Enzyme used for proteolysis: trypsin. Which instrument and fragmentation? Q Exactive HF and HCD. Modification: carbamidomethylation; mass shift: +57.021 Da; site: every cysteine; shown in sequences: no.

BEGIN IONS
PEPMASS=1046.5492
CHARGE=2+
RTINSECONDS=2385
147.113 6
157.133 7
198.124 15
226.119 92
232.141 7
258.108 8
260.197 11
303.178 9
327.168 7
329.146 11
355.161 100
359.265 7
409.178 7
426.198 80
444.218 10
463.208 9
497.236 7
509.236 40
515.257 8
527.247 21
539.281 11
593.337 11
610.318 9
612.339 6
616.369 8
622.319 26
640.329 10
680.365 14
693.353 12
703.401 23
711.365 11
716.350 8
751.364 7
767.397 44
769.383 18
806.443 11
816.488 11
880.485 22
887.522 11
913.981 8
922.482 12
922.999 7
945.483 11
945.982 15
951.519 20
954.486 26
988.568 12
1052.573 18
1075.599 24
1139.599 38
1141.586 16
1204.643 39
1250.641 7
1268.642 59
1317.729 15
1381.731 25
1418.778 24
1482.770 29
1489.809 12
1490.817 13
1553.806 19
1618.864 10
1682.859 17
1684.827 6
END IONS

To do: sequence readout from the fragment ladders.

The uncharged mass of the precursor at m/z 1046.5492 (2+) is 2091.084 Da.

Beginning at water plus a proton (19.018), read the y ions from the C-terminus:
y1 147.113: +128.095 = K
y2 260.197: +113.084 = L/I
y3 359.265: +99.068 = V
y5 593.337: +234.072 = a gap consistent with M(+15.99) + S
y6 680.365: +87.028 = S
y7 767.397: +87.032 = S
y8 880.485: +113.088 = L/I
y9 951.519: +71.034 = A
y10 1052.573: +101.054 = T
y11 1139.599: +87.026 = S
y12 1268.642: +129.043 = E
y13 1381.731: +113.089 = L/I
y14 1482.770: +101.039 = T
y15 1553.806: +71.036 = A
y16 1682.859: +129.053 = E
From the last y ion to the intact peptide (MH+): 409.23 = an unassigned stretch

b ladder as read from the N-terminus, with a proton (1.007) as the base:
b? 539.281: +538.274 = an unassigned stretch
b? 610.318: +71.037 = A
b? 711.365: +101.047 = T
b? 1141.586: +430.221 = an unassigned stretch

Combined: (409.23 Da)EATLESTALSS(234.072 Da)VLK. These steps give only the mass of each gap. I and L are not distinguished.

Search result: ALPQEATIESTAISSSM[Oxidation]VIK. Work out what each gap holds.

Gap 409.23 -> ALPQ (409.233)
Gap 234.072 -> SM[Oxidation] (234.067)
Whole peptide: calculated 2091.077 Da, measured 2091.084.

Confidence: near certain
Marked peaks: 147.113: y1; 260.197: y2; 359.265: y3; 593.337: y5; 680.365: y6; 767.397: y7; 880.485: y8; 951.519: y9; 1052.573: y10; 1139.599: y11; 1268.642: y12; 1381.731: y13; 1482.770: y14; 1553.806: y15; 1682.859: y16; 954.486: y18^2; 539.281: b5; 610.318: b6; 711.365: b7; 1141.586: b11; 616.369: y6-CH4SO; 703.401: y7-CH4SO; 816.488: y8-CH4SO; 887.522: y9-CH4SO; 988.568: y10-CH4SO; 1075.599: y11-CH4SO; 1204.643: y12-CH4SO; 1250.641: y12-H2O; 1317.729: y13-CH4SO; 1418.778: y14-CH4SO; 1489.809: y15-CH4SO; 1618.864: y16-CH4SO; 922.482: y18-CH4SO^2; 945.483: y18-H2O^2; 945.982: y18-NH3^2; 693.353: b7-H2O; 806.443: b8-H2O; 157.133: a2; 329.146: internal QEA; 355.161: internal PQE; 426.198: internal PQEA; 527.247: internal PQEAT; 640.329: internal PQEATI; 1490.817: y15-CH4SO isotope